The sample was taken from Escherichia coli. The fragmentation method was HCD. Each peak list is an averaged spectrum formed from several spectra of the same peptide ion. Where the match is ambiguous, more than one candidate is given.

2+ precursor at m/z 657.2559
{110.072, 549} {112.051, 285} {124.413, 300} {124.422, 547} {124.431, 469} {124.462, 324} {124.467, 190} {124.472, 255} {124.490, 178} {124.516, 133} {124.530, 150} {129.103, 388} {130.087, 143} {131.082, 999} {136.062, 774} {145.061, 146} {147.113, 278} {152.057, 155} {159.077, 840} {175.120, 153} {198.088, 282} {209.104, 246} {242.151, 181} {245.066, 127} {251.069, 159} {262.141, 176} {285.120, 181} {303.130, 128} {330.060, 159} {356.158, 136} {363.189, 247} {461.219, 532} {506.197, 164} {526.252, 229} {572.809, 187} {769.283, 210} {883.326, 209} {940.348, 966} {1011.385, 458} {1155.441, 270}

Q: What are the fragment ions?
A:
| m/z | ion |
|---|---|
| 131.082 | a2 |
| 940.348 | y7 |
| 159.077 | b2 |
| 1011.385 | y8 |
| 129.103 | y1-H2O |
| 198.088 | b3-H2O |
| 147.113 | y1 |
| 1155.441 | y10 |
| 363.189 | y3 |
| 526.252 | y4 |
| 769.283 | y5 |
| 883.326 | y6 |
| 285.120 | b4-H2O |
| 262.141 | y2 |
| 506.197 | y8(2+) |
| 145.061 | int GS |
| 130.087 | y1-NH3 |
| 356.158 | b5-H2O |
| 303.130 | b4 |

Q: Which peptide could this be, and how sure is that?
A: SAGSAGNY[Phospho]YTDK - 95%

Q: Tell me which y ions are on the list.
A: y1, y2, y3, y4, y5, y6, y7, y8 and y10.